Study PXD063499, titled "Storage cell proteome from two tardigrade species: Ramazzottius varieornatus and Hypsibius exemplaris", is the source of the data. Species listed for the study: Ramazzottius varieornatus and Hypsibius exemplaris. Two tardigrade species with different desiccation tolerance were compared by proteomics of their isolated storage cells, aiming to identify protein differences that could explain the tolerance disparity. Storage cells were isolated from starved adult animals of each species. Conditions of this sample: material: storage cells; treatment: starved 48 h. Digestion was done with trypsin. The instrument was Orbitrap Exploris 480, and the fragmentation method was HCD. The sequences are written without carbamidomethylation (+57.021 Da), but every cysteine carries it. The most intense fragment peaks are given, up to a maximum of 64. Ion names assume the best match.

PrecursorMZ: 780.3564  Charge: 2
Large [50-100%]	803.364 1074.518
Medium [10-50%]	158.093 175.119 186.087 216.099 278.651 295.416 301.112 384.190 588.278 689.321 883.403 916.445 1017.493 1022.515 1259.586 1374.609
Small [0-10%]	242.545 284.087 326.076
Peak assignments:
803.36: y9
1074.52: y12
916.45: y10
186.09: b2
1259.59: y14
158.09: a2
1017.49: y11
1374.61: y15
301.11: b3
689.32: y7
216.10: int. GGT
588.28: y6
175.12: y1
284.09: b3-NH3
What it could be:
1. NADGQGTIGGTGPSGDR	99%
Chemical formula: C60H98N22O27 | Precursor error: +0.7 ppm | Intensity explained: 83% | Bond coverage: 9 of 16 | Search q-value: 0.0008 | Protein match: Uncharacterized protein (RvY_18233, A0A1D1W507) | Residues: 70-86 | Neutral mass: 1558.698 Da | Cleavage: one end was not made by the enzyme